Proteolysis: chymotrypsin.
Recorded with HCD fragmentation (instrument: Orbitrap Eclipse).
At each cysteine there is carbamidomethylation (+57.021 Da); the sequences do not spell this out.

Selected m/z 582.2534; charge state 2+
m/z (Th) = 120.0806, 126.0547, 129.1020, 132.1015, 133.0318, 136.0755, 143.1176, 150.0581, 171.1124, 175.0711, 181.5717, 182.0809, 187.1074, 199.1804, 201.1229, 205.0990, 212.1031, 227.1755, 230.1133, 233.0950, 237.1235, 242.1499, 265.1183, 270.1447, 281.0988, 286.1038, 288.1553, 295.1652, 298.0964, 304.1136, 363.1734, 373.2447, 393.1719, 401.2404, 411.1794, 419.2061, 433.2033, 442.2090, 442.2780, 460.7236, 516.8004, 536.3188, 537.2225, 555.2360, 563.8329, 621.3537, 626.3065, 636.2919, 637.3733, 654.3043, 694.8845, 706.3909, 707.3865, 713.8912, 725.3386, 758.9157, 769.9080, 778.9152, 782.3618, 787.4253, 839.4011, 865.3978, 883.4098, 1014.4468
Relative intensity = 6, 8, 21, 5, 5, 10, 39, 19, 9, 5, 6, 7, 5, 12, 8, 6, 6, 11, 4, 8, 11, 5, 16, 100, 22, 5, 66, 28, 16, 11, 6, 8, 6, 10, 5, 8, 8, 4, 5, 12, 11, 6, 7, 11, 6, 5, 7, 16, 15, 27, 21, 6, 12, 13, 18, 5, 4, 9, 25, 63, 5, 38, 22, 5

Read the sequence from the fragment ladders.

The precursor at m/z 582.2534, charge 2+, has a neutral mass of 1162.492 Da.

b series from the N-terminal end, starting value H+ (1.007):
b2 298.0964: +297.0891 = maybe C(+57.02) + H; order not shown
b3 411.1794: +113.0830 = L/I
b5 555.2360: +144.0566 = maybe G + S; order not shown
b6 654.3043: +99.0683 = V
b7 725.3386: +71.0343 = A
b8 782.3618: +57.0232 = G
b9 883.4098: +101.0480 = T
b10 1014.4468: +131.0370 = M
Mass difference, last b ion to MH+ minus H2O: 131.04 = M

What the steps support is (297.0891 Da)L(144.0566 Da)VAGTMM; they leave the rest open. Leu and Ile weigh the same, so both are written L.

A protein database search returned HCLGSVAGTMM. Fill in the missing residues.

297.0891: HC(cam), 297.090 by calculation
144.0566: GS, 144.053 by calculation
The whole peptide comes to 1162.493 Da, against 1162.492 measured.

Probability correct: 0.99
Annotated peaks:
150.0581: y1
212.1031: internal AGT-H2O
230.1133: internal AGT
281.0988: y2
298.0964: b2
363.1734: b7(2+)
393.1719: b3-H2O
411.1794: b3
433.2033: b9-H2O(2+)
442.2090: b9(2+)
537.2225: b5-H2O
555.2360: b5
626.3065: a6
636.2919: b6-H2O
654.3043: b6
725.3386: b7
782.3618: b8
865.3978: b9-H2O
883.4098: b9
1014.4468: b10